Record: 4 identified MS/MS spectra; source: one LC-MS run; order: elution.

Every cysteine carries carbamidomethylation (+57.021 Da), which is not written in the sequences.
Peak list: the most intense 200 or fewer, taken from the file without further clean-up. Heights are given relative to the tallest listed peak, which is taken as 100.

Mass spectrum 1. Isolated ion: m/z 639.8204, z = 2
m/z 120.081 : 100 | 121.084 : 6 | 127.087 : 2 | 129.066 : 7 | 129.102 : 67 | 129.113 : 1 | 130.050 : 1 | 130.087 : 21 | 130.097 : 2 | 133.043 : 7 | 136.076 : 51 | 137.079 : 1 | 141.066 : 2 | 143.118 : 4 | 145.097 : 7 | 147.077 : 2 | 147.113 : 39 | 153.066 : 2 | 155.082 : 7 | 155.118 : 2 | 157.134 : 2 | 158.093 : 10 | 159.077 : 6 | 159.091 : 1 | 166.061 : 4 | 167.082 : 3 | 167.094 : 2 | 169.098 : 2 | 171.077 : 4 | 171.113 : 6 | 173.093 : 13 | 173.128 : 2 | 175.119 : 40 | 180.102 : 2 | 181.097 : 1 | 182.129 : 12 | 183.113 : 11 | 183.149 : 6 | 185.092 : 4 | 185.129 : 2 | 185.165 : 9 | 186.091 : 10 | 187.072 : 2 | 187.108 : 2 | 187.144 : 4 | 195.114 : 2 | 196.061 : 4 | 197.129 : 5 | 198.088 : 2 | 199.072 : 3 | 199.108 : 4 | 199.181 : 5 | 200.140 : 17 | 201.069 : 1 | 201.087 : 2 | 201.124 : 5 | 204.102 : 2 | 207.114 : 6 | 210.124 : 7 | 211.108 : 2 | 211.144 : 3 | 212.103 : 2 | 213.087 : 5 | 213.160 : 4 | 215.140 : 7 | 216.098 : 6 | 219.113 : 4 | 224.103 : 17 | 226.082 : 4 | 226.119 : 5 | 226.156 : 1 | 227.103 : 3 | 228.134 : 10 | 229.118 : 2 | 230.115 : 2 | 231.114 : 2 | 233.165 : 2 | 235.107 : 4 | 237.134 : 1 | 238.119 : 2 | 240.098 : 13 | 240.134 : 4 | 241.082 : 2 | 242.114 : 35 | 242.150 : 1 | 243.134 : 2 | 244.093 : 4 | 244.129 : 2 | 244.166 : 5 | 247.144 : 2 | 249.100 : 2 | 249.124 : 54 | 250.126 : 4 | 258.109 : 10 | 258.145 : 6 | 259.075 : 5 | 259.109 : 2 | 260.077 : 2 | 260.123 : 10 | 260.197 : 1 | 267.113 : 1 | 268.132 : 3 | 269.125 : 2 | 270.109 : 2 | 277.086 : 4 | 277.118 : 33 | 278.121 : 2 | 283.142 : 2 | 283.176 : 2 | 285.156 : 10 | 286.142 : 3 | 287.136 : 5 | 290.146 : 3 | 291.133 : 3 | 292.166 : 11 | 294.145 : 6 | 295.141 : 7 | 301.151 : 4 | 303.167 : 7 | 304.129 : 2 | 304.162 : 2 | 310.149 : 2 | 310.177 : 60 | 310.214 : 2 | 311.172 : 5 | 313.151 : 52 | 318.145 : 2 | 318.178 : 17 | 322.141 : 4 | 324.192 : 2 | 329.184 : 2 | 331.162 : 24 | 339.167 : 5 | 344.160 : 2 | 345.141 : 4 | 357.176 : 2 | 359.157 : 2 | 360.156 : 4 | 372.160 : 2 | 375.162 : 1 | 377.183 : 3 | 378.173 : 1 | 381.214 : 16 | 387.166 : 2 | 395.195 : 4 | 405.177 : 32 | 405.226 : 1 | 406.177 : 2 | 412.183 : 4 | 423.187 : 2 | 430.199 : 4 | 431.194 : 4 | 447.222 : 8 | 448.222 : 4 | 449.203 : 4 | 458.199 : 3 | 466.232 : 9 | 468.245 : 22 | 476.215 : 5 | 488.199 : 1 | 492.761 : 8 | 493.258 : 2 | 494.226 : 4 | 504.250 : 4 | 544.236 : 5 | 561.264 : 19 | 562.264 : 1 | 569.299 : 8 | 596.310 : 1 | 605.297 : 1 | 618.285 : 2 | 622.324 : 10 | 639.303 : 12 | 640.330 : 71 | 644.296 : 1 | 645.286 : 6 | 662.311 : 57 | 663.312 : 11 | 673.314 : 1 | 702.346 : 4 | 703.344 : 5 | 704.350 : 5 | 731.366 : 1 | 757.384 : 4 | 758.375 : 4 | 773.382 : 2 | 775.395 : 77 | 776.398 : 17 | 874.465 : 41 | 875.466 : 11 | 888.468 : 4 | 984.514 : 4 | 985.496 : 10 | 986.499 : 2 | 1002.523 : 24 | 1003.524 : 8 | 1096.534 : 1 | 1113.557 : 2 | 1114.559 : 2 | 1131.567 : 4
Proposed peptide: FEQVITNEE[+14.0157]R - probable, 90%
Theoretical neutral mass: 1277.6252 Da
Explained intensity: 45%
Fragment ions: 120.081 imm(F) | 121.084 imm(F) M+1 | 129.113 imm(R) | 158.093 y1-NH3 | 175.119 y1 | 185.165 internal VI-CO | 187.144 internal IT-CO | 197.129 internal IT-H2O | 198.088 internal TN-H2O | 200.140 internal QV-CO | 213.160 internal VI | 215.140 internal IT | 216.098 internal TN | 226.082 internal NE-H2O | 228.134 internal QV | 230.115 internal EQ-CO | 240.098 internal EQ-H2O | 244.093 internal NE | 249.124 a2 | 250.126 a2 M+1 | 258.109 internal EQ | 259.109 b2-H2O | 277.118 b2 | 278.121 b2 M+1 | 301.151 y2-NH3 | 311.172 internal ITN-H2O | 318.178 y2 | 329.184 internal ITN | 339.167 internal EQV-H2O | 345.141 internal TNE | 357.176 internal EQV | 377.183 a3 | 387.166 b3-H2O | 405.177 b3 | 406.177 b3 M+1 | 447.222 y3 | 448.222 y3 M+1 | 488.199 internal TNEE[+14.0157] | 492.761 y8-H2O^2 | 493.258 y8-H2O^2 M+1 | 504.250 b4 | 544.236 y4-NH3 | 561.264 y4 | 562.264 y4 M+1 | 644.296 y5-H2O | 645.286 y5-NH3 | 662.311 y5 | 663.312 y5 M+1 | 757.384 y6-H2O | 758.375 y6-NH3 | 775.395 y6 | 776.398 y6 M+1 | 874.465 y7 | 875.466 y7 M+1 | 984.514 y8-H2O | 985.496 y8-NH3 | 986.499 y8-NH3 M+1 | 1002.523 y8 | 1003.524 y8 M+1 | 1113.557 y9-H2O | 1114.559 y9-H2O M+1 | 1131.567 y9

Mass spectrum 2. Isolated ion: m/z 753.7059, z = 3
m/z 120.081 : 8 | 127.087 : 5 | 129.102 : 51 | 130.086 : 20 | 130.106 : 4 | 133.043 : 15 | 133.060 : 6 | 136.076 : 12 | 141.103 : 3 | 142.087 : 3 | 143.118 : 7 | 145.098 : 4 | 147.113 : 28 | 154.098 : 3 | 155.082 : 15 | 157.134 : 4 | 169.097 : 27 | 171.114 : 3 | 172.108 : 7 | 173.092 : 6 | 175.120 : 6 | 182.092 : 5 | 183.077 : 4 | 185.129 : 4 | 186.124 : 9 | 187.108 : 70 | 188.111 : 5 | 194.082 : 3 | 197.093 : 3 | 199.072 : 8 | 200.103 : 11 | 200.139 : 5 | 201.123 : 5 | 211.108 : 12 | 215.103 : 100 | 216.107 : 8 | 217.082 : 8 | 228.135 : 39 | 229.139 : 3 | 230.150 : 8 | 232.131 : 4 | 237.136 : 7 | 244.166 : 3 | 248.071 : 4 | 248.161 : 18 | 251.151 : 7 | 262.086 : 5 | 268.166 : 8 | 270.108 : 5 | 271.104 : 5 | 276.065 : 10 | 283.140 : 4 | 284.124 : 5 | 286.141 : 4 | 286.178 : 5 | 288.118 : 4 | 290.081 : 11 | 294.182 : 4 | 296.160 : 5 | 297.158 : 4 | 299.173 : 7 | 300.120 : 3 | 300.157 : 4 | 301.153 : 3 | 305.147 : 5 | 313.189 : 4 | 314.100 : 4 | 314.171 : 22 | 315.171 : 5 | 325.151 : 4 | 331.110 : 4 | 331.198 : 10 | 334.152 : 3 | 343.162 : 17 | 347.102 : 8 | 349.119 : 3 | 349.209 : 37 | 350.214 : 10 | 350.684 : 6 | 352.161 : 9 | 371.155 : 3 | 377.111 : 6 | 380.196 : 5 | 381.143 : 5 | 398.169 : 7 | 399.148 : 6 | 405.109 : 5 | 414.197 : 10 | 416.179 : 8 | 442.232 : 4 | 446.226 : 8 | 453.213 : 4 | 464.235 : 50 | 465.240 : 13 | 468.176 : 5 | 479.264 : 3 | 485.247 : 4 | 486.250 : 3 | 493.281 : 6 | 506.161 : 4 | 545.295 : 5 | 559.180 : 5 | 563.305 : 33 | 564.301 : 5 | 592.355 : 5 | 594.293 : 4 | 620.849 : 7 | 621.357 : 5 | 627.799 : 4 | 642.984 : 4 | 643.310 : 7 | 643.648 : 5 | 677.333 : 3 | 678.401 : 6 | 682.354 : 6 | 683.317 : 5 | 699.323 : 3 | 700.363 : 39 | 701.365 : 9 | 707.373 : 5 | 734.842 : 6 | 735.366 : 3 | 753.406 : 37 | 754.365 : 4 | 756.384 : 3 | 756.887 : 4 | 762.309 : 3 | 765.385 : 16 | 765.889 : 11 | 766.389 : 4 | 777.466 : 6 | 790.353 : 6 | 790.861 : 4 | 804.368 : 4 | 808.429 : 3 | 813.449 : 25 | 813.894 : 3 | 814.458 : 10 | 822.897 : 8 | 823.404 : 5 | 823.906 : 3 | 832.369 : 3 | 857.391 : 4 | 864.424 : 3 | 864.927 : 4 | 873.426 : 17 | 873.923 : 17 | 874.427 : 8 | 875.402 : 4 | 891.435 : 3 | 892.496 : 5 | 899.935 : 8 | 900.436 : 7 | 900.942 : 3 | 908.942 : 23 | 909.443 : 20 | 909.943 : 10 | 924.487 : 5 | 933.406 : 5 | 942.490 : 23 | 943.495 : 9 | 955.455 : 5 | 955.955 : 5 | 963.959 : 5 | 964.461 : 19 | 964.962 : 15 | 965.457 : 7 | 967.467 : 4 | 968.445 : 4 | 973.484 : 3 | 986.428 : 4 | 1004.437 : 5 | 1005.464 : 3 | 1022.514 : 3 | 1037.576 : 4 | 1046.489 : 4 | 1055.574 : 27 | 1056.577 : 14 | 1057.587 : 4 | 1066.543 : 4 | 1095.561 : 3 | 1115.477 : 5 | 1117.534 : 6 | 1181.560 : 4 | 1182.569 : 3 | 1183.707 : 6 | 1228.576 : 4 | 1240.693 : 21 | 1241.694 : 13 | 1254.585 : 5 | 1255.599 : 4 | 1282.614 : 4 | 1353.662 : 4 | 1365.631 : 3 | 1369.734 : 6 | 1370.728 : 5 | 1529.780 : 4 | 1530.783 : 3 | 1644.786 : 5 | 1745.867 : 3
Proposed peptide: VDVQATDCEGKLELHVDTTK at M+1 - secure, 99%
Theoretical neutral mass: 2257.0896 Da
Explained intensity: 72%
Fragment ions: 129.102 y1-H2O | 130.086 y1-NH3 | 130.106 y1-H2O M+1 | 133.043 imm(C(cam)) | 145.098 internal AT-CO | 147.113 y1 | 155.082 internal AT-H2O | 172.108 internal QA-CO | 173.092 internal AT | 186.124 internal GK | 187.108 a2 | 188.111 a2 M+1 | 197.093 b2-H2O | 199.072 internal TD-H2O | 200.103 internal QA | 200.139 internal VQ-CO | 215.103 b2 | 216.107 b2 M+1 | 217.082 internal TD | 228.135 internal VQ | 229.139 internal VQ M+1 | 230.150 y2-H2O | 237.136 internal HV | 248.071 internal DC-CO | 248.161 y2 | 251.151 internal LH | 262.086 internal CE-CO | 270.108 internal ATD-H2O | 276.065 internal DC | 283.140 internal QAT-H2O | 286.178 a3 | 288.118 internal ATD | 290.081 internal CE | 296.160 b3-H2O | 299.173 internal VQA | 301.153 internal QAT | 314.171 b3 | 315.171 b3 M+1 | 331.198 y3-H2O | 343.162 internal DVQ | 347.102 internal CEG | 349.209 y3 | 350.214 y3 M+1 | 350.684 y6^2 | 352.161 internal HVD | 377.111 internal TDC | 380.196 internal ELH | 405.109 internal DCE | 414.197 internal DVQA | 416.179 internal QATD | 442.232 b4 | 446.226 y4-H2O | 453.213 internal HVDT | 464.235 y4 | 465.240 y4 M+1 | 479.264 internal ELHV | 493.281 internal LELH | 545.295 y5-H2O | 563.305 y5 | 620.849 y11^2 | 682.354 y6-H2O | 700.363 y6 | 701.365 y6 M+1 | 756.384 y13-H2O^2 | 756.887 y13-H2O^2 M+1 | 765.385 y13^2 | 765.889 y13^2 M+1 | 766.389 y13^2 M+2 | 813.449 y7 | 813.894 y14-H2O^2 | 814.458 y7 M+1 | 822.897 y14^2 | 823.404 y14^2 M+1 | 823.906 y14^2 M+2 | 864.424 y15-H2O^2 | 864.927 y15-H2O^2 M+1 | 873.426 y15^2 | 873.923 y15^2 M+1 | 874.427 y15^2 M+2 | 899.935 y16-H2O^2 | 900.436 y16-H2O^2 M+1 | 900.942 y16-H2O^2 M+2 | 908.942 y16^2 | 909.443 y16^2 M+1 | 909.943 y16^2 M+2 | 924.487 y8-H2O | 942.490 y8 | 943.495 y8 M+1 | 955.455 b17^2 | 955.955 b17^2 M+1 | 963.959 y17-H2O^2 | 964.461 y17-NH3^2 | 964.962 y17-NH3^2 M+1 | 965.457 y17-NH3^2 M+2 | 1022.514 y18^2 | 1055.574 y9 | 1056.577 y9 M+1 | 1057.587 y9 M+2 | 1240.693 y11 | 1241.694 y11 M+1 | 1369.734 y12 | 1370.728 y12 M+1 | 1644.786 y14

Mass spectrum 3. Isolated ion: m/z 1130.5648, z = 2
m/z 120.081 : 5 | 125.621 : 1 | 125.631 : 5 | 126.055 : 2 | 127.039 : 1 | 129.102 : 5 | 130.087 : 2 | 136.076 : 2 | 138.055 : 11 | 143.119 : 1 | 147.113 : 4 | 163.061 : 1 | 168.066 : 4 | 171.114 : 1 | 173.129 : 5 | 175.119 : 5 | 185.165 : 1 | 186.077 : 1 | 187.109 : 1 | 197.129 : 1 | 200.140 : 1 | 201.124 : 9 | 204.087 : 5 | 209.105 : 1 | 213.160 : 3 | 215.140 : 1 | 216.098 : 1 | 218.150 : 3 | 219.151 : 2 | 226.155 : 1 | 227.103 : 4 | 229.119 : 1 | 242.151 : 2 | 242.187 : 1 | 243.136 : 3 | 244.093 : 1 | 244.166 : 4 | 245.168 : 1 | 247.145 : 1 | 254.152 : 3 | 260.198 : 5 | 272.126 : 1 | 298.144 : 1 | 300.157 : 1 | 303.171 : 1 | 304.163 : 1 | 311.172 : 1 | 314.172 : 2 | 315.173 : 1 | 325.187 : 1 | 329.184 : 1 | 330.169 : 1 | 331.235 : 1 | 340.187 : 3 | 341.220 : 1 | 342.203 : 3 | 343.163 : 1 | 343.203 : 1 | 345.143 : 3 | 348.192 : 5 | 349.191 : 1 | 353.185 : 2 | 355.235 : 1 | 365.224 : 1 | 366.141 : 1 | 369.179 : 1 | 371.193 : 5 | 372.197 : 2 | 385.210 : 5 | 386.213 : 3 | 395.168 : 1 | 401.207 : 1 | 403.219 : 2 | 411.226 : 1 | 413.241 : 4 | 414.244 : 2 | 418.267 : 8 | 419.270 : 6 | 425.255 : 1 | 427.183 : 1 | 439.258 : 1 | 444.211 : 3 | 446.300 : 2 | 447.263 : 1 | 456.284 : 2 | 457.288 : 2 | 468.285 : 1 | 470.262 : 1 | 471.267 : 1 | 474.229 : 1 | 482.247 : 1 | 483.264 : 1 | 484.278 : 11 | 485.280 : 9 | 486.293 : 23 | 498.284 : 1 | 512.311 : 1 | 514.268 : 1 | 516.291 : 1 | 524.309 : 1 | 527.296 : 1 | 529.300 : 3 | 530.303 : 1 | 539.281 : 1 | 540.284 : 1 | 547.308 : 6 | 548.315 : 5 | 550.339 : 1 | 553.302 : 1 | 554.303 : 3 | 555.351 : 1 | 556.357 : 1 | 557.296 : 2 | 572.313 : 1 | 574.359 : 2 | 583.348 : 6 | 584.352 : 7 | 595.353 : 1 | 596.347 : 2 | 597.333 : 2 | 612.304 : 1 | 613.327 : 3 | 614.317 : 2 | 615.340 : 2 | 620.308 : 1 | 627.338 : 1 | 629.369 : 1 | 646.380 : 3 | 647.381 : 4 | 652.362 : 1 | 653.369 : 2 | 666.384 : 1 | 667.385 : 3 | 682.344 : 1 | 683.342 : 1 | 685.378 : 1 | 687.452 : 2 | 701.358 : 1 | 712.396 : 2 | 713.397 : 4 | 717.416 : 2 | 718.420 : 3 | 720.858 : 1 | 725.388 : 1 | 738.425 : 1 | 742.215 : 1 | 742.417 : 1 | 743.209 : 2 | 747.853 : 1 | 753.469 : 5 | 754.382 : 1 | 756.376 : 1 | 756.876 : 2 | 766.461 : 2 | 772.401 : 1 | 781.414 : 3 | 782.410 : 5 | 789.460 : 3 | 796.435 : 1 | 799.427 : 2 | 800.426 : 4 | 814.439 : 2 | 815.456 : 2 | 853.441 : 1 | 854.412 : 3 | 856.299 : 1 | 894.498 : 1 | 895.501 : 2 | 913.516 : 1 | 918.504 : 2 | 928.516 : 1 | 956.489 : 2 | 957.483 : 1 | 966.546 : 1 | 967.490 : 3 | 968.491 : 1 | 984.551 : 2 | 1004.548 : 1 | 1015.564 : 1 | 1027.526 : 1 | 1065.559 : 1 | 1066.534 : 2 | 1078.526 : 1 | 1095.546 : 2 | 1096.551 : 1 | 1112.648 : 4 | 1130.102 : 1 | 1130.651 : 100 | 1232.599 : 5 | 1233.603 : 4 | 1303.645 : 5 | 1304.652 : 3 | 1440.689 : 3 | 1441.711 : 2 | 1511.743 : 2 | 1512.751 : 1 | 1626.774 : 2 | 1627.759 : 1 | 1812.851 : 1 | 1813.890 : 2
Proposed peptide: TVFVSVDAHAHQLSFTTNER at M+1 - secure, 99%
Theoretical neutral mass: 2258.1080 Da
Explained intensity: 15%
Fragment ions: 120.081 imm(F) | 173.129 a2 | 175.119 y1 | 201.124 b2 | 304.163 y2 | 348.192 b3 | 419.270 a4 | 447.263 b4 | 514.268 b10^2 | 516.291 b5-H2O | 620.308 y5 | 720.858 y12^2 | 747.853 y13-NH3^2 | 756.376 y13^2 | 756.876 y13^2 M+1 | 854.412 y7 | 956.489 b9 | 967.490 y8 | 968.491 y8 M+1 | 1027.526 b10 | 1078.526 y9-NH3 | 1095.546 y9 | 1096.551 y9 M+1 | 1232.599 y10 | 1233.603 y10 M+1 | 1303.645 y11 | 1304.652 y11 M+1 | 1440.689 y12 | 1511.743 y13 | 1512.751 y13 M+1 | 1626.774 y14 | 1812.851 y16

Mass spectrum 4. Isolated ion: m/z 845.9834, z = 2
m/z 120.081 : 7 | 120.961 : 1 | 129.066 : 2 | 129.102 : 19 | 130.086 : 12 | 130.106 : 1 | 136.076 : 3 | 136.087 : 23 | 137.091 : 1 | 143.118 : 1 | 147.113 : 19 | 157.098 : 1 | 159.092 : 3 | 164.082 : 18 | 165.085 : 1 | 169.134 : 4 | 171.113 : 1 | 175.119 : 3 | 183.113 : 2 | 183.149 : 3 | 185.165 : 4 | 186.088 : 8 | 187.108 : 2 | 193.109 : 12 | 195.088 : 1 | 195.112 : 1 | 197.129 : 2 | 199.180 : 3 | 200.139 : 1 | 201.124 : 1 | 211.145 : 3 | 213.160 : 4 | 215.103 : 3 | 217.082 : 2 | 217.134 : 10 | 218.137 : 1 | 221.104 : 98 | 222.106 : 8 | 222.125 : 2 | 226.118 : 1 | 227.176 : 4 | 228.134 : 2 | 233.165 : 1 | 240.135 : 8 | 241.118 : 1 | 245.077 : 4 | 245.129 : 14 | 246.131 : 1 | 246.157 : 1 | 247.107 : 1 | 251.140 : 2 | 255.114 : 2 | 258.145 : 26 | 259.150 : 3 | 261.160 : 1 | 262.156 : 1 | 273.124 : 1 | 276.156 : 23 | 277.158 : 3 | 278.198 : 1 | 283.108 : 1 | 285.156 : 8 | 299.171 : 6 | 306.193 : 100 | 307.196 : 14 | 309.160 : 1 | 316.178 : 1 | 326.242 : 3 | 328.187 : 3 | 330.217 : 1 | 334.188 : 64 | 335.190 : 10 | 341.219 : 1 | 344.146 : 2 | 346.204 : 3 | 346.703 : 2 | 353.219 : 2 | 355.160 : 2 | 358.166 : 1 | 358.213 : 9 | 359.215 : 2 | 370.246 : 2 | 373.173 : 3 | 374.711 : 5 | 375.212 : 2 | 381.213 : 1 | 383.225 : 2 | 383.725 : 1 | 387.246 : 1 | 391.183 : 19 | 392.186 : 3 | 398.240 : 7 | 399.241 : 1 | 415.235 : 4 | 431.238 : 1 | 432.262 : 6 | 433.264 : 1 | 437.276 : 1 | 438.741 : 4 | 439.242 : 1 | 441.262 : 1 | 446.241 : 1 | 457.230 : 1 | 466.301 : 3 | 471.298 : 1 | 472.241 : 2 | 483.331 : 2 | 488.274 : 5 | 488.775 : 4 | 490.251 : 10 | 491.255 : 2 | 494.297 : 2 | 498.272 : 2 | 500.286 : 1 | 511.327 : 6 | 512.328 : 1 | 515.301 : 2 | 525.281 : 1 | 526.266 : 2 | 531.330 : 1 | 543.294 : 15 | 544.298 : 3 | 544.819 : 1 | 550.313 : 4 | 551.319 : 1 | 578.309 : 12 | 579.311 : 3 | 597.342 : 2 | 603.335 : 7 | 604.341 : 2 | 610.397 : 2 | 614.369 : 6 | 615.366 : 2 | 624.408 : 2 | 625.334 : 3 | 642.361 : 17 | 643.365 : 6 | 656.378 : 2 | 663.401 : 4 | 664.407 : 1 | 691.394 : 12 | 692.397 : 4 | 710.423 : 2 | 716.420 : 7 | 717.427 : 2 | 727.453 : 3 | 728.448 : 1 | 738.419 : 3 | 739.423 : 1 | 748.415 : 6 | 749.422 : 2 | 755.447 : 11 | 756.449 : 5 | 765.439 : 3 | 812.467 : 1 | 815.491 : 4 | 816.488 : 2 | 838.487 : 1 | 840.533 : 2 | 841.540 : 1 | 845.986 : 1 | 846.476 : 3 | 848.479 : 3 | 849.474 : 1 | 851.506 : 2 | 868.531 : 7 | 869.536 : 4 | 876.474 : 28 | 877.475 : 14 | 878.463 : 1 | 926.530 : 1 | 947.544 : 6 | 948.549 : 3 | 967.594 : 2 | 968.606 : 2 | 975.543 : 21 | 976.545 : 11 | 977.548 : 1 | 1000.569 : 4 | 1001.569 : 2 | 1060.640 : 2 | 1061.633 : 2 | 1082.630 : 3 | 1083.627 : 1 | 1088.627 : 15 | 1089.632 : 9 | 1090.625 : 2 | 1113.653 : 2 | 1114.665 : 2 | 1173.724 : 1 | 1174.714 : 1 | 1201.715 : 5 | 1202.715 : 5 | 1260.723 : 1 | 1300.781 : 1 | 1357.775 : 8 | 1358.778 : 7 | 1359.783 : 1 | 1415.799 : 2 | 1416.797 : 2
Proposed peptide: [+26.0157]-HGIPFLGQVLLVDEK - probable, 85%
Theoretical neutral mass: 1689.9454 Da
Explained intensity: 83%
Fragment ions: 120.081 imm(F) | 129.102 y1-H2O | 130.086 y1-NH3 | 130.106 y1-H2O M+1 | 136.087 a1 | 137.091 a1 M+1 | 143.118 internal GI-CO | 147.113 y1 | 164.082 b1 | 165.085 b1 M+1 | 171.113 internal GI | 183.149 internal IP-CO | 185.165 internal VL-CO | 186.088 internal GQ | 187.108 internal VD-CO | 193.109 a2 | 199.180 internal LL-CO | 200.139 internal QV-CO | 211.145 internal IP | 213.160 internal VL | 215.103 internal VD | 217.082 internal DE-CO | 217.134 internal PF-CO | 218.137 internal PF-CO M+1 | 221.104 b2 | 222.106 b2 M+1 | 227.176 internal LL | 228.134 internal QV | 233.165 internal FL-CO | 245.077 internal DE | 245.129 internal PF | 246.131 internal PF M+1 | 258.145 y2-H2O | 259.150 y2-H2O M+1 | 261.160 internal FL | 276.156 y2 | 277.158 y2 M+1 | 285.156 internal GQV | 299.171 internal LGQ | 306.193 a3 | 307.196 a3 M+1 | 316.178 b3-H2O | 326.242 internal VLL | 328.187 internal LVD | 334.188 b3 | 335.190 b3 M+1 | 341.219 internal QVL | 344.146 internal VDE | 358.213 internal IPF | 359.215 internal IPF M+1 | 373.173 y3-H2O | 374.711 b7^2 | 375.212 b7^2 M+1 | 391.183 y3 | 392.186 y3 M+1 | 398.240 internal LGQV | 399.241 internal LGQV M+1 | 415.235 internal GIPF | 431.238 b4 | 438.741 b8^2 | 439.242 b8^2 M+1 | 446.241 internal FLGQ | 457.230 internal LVDE | 471.298 internal IPFL | 472.241 y4-H2O | 488.274 b9^2 | 488.775 b9^2 M+1 | 490.251 y4 | 491.255 y4 M+1 | 543.294 internal PFLGQ | 544.298 internal PFLGQ M+1 | 544.819 b10^2 | 550.313 a5 | 551.319 a5 M+1 | 578.309 b5 | 579.311 b5 M+1 | 603.335 y5 | 604.341 y5 M+1 | 642.361 internal PFLGQV | 643.365 internal PFLGQV M+1 | 663.401 a6 | 664.407 a6 M+1 | 691.394 b6 | 692.397 b6 M+1 | 716.420 y6 | 717.427 y6 M+1 | 748.415 b7 | 749.422 b7 M+1 | 815.491 y7 | 816.488 y7 M+1 | 845.986 precursor^2 | 848.479 a8 | 876.474 b8 | 877.475 b8 M+1 | 947.544 a9 | 948.549 a9 M+1 | 975.543 b9 | 976.545 b9 M+1 | 977.548 b9 M+2 | 1000.569 y9 | 1001.569 y9 M+1 | 1088.627 b10 | 1089.632 b10 M+1 | 1113.653 y10 | 1114.665 y10 M+1 | 1173.724 a11 | 1201.715 b11 | 1202.715 b11 M+1 | 1260.723 y11 | 1300.781 b12 | 1357.775 y12 | 1358.778 y12 M+1 | 1359.783 y12 M+2 | 1415.799 b13 | 1416.797 b13 M+1

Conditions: Digestion was done with trypsin. Setup: Q Exactive, HCD.